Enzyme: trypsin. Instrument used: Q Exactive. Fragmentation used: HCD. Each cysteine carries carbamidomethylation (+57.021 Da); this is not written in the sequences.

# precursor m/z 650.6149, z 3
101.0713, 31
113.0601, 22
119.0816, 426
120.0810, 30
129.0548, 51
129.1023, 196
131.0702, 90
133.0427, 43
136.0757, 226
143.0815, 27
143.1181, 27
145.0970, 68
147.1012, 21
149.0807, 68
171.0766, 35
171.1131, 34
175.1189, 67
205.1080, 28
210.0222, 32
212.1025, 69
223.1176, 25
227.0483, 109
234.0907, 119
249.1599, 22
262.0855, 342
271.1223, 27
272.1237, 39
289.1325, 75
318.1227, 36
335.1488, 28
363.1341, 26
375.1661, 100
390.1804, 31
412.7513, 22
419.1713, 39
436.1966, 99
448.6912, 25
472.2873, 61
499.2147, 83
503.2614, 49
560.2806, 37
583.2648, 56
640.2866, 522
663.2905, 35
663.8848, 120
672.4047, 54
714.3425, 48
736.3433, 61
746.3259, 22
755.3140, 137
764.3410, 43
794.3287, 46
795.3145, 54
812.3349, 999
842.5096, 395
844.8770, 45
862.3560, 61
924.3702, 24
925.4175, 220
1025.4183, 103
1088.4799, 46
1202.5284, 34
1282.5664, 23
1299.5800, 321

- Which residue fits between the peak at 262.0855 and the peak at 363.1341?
  The match is threonine (T): gap 101.0486, residue mass 101.0477.

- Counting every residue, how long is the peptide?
  A total of 16 residues.

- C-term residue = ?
  Residue: arginine (R).

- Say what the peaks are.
  175.1189 → y1
335.1488 → y2
436.1966 → y3
583.2648 → y4
640.2866 → y5
755.3140 → y6
812.3349 → y7
925.4175 → y8
1088.4799 → y9
1202.5284 → y10
1299.5800 → y11
714.3425 → y12++
844.8770 → y14++
262.0855 → b2
363.1341 → b3
862.3560 → b7
1025.4183 → b8
318.1227 → y2-NH3
419.1713 → y3-NH3
794.3287 → y7-H2O
795.3145 → y7-NH3
234.0907 → a2
143.1181 → internal-IG-CO
171.1131 → internal-IG
212.1025 → internal-PN
289.1325 → internal-CK
375.1661 → internal-PNY
390.1804 → internal-TCK
503.2614 → internal-KPNY
120.0810 → immonium F
133.0427 → immonium C(cam)
136.0757 → immonium Y

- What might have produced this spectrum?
  TCTCKPNYIGDGFTCR (prob. 0.99)

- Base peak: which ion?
  The ion at m/z 812.3349 is y7, corresponding to the last 7 residues (GDGFTCR), charge 1+.

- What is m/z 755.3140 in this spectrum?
  What appears at m/z 755.3140 is y6, namely the last 6 residues (DGFTCR), charge 1+.

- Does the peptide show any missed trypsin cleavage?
  Zero missed sites.

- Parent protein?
  Stabilin-2 (STAB2, Q8WWQ8), residues 1581 to 1596.